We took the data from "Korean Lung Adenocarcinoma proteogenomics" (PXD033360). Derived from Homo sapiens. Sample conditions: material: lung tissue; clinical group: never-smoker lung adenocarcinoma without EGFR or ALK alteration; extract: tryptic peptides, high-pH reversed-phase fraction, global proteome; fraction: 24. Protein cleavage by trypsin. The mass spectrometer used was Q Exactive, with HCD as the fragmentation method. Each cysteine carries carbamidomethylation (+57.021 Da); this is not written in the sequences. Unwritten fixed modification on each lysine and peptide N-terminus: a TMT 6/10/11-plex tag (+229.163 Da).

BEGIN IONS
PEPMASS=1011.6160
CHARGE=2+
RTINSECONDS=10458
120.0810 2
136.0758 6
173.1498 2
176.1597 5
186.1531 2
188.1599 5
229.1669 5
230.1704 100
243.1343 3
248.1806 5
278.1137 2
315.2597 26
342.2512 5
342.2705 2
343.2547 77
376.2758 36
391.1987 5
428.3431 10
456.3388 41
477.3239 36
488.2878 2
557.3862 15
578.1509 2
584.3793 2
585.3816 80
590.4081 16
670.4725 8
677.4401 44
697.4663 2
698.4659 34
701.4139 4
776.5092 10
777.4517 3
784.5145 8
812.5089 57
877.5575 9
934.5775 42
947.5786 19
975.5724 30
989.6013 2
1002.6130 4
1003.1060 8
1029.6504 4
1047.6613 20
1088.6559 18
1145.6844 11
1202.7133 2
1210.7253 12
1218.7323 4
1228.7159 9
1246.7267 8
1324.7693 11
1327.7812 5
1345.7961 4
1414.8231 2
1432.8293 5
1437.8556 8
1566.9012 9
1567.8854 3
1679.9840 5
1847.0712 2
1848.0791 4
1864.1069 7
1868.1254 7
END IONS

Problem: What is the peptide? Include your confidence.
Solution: LIELNYLGTVSLTK
Estimated probability: 99%

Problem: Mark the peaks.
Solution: 230.1704 intact tag, 585.3816 b3, 343.2547 b1, 812.5089 b5, 677.4401 y4, 934.5775 y7, 456.3388 b2, 477.3239 y2, 376.2758 y1, 698.4659 b4, 975.5724 b6, 315.2597 a1, 1047.6613 y8, 947.5786 a6, 1088.6559 b7, 590.4081 y3, 557.3862 a3, 1210.7253 y9, 1145.6844 b8, 1324.7693 y10, 428.3431 a2, 776.5092 y5, 1566.9012 y12, 1228.7159 b9-H2O, 877.5575 y6, 784.5145 a5, 1437.8556 y11, 1246.7267 b9, 1003.1060 precursor-NH3(2+), 670.4725 a4, 136.0758 imm Y, 1432.8293 b11, 1679.9840 y13, 391.1987 internal LNY, 1327.7812 b10-H2O, 1002.6130 precursor-H2O(2+), 1345.7961 b10, 1029.6504 y8-H2O, 1218.7323 a9, 243.1343 internal IE, 278.1137 internal NY, 1414.8231 b11-H2O

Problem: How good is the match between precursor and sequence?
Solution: Theoretical m/z 1011.6162; mass error -0.2 ppm.

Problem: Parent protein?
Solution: Dehydrogenase/reductase SDR family member 7 (DHRS7, Q9Y394), residues 158 to 171.